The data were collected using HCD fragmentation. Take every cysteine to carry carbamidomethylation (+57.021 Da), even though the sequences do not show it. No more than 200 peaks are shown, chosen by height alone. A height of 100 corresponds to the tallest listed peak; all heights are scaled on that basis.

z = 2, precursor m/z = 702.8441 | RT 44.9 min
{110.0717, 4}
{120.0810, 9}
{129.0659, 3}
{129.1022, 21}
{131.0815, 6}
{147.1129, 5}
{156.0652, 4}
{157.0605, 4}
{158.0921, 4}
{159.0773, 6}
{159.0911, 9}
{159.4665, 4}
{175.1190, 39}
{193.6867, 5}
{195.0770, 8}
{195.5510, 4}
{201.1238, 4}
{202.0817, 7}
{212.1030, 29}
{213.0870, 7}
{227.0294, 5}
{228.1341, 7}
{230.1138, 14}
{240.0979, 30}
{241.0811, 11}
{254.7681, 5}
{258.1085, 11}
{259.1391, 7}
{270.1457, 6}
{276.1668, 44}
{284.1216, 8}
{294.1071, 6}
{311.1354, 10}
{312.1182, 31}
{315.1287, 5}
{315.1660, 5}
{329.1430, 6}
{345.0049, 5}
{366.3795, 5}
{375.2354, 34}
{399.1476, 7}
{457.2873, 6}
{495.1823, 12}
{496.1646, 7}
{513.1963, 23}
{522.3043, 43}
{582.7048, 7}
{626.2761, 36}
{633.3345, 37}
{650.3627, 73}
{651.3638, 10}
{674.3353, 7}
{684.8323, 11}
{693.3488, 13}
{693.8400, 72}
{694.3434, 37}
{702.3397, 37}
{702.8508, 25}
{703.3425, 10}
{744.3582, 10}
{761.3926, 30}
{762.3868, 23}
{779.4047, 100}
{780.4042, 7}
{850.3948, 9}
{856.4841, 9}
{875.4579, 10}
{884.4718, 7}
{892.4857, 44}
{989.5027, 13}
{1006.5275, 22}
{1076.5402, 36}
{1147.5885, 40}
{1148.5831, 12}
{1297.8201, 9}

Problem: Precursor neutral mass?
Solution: 1403.674 Da, i.e. (m/z − 1.00728) × 2.

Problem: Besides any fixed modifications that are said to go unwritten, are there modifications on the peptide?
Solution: Yes, record cyclisation to pyroglutamate on the N-terminus.

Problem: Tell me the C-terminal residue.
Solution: R = arginine.

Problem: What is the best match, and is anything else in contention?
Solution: (pyro)-QEASNLEQFVTR (prob. 99%)

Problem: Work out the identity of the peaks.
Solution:
120.0810 → imm F
131.0815 → internal-AS-CO
158.0921 → y1-NH3
159.0773 → internal-AS
175.1190 → y1
201.1238 → internal-VT
202.0817 → internal-SN
213.0870 → a2
228.1341 → internal-NL
230.1138 → internal-EQ-CO
240.0979 → internal-EQ-H2O
241.0811 → b2
258.1085 → internal-EQ
259.1391 → y2-NH3
276.1668 → y2
284.1216 → a3
294.1071 → b3-H2O
312.1182 → b3
315.1660 → internal-SNL
375.2354 → y3
399.1476 → b4
495.1823 → b5-H2O
496.1646 → b5-NH3
513.1963 → b5
522.3043 → y4
626.2761 → b6
633.3345 → y5-NH3
650.3627 → y5
651.3638 → y5+i
693.8400 → precursor-H2O(2+)
694.3434 → precursor-H2O(2+)+i
761.3926 → y6-H2O
762.3868 → y6-NH3
779.4047 → y6
780.4042 → y6+i
875.4579 → y7-NH3
892.4857 → y7
989.5027 → y8-NH3
1006.5275 → y8
1076.5402 → y9-NH3
1147.5885 → y10-NH3
1148.5831 → y10-NH3+i